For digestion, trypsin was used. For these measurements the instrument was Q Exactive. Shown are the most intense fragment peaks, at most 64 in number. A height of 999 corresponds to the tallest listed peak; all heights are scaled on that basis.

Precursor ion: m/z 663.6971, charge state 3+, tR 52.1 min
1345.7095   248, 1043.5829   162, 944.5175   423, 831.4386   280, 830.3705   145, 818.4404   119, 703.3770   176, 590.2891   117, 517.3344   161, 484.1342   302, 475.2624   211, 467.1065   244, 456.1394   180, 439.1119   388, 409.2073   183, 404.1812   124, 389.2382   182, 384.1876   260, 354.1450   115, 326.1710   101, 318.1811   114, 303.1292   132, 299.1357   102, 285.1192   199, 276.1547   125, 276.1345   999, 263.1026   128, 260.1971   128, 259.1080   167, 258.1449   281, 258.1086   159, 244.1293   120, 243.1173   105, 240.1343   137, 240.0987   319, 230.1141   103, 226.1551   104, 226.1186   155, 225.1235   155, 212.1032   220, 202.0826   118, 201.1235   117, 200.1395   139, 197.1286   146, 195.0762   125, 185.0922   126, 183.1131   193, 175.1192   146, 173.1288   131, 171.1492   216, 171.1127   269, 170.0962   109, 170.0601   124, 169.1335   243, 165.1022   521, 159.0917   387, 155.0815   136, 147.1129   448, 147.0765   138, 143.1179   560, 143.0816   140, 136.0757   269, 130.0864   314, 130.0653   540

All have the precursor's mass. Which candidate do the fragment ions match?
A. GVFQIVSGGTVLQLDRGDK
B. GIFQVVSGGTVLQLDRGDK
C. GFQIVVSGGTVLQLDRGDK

B.

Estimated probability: 0.99
Fragment matches: 130.0864 = y1-17 | 143.1179 = a2 | 147.1129 = y1 | 171.1127 = b2 | 202.0826 = internal-SGG | 240.1343 = internal-GTV-18 | 244.1293 = y2-18 | 258.1449 = internal-GTV | 303.1292 = internal-SGGT | 318.1811 = b3 | 475.2624 = y4 | 590.2891 = y5 | 703.3770 = y6 | 831.4386 = y7 | 944.5175 = y8 | 1043.5829 = y9 | 1345.7095 = y13